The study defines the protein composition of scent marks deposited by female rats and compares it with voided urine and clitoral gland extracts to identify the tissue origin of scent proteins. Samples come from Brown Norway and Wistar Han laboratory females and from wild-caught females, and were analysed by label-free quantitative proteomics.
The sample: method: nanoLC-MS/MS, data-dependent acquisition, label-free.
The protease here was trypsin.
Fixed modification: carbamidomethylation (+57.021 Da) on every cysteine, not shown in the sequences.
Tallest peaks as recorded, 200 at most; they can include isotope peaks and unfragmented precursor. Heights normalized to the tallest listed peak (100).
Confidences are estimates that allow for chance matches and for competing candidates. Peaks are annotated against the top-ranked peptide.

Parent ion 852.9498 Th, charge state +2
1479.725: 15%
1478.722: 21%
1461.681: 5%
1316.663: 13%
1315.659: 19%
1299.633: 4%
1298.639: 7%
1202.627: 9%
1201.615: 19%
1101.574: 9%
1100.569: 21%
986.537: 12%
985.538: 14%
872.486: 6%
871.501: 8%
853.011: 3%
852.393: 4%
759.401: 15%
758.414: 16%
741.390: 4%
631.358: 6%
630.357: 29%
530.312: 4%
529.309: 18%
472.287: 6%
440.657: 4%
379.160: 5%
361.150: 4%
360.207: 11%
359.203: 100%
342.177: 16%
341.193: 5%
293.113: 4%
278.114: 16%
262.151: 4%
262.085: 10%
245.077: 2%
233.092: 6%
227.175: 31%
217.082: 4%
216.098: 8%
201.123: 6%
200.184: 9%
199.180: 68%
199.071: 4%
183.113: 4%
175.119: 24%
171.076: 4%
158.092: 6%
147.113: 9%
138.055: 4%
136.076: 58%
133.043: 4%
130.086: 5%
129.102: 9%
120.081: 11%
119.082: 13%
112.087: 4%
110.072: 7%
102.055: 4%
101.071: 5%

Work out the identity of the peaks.
  101.071 immonium Q
  112.087 immonium R-NH3
  136.076 immonium Y
  158.092 y1-NH3
  175.119 y1
  199.071 int TN[+0.9840]-H2O
  199.180 a2
  200.184 a2 iso1
  216.098 int NT
  217.082 int TN[+0.9840]
  227.175 b2
  262.151 y2
  278.114 int YN
  341.193 y3-H2O
  342.177 y3-NH3
  359.203 y3
  360.207 y3 iso1
  361.150 int YNT-H2O
  379.160 int YNT
  472.287 y4
  529.309 y5
  530.312 y5 iso1
  630.357 y6
  631.358 y6 iso1
  741.390 y7-NH3
  758.414 y7
  871.501 y8
  985.538 y9
  986.537 y9 iso1
  1100.569 y10
  1101.574 y10 iso1
  1201.615 y11
  1202.627 y11 iso1
  1298.639 y12-NH3
  1299.633 y12-NH3 iso1
  1315.659 y12
  1316.663 y12 iso1
  1478.722 y13
  1479.725 y13 iso1

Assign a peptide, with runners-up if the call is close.
#1 LIYNTN[+0.9840]NLQTGIPSR | 98%

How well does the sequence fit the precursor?
The mass error is +0.5 ppm, as the calculated m/z is 852.9494.

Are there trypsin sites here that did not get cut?
None present.

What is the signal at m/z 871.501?
That peak, m/z 871.501, is y8: the last 8 residues (LQTGIPSR), charge 1+.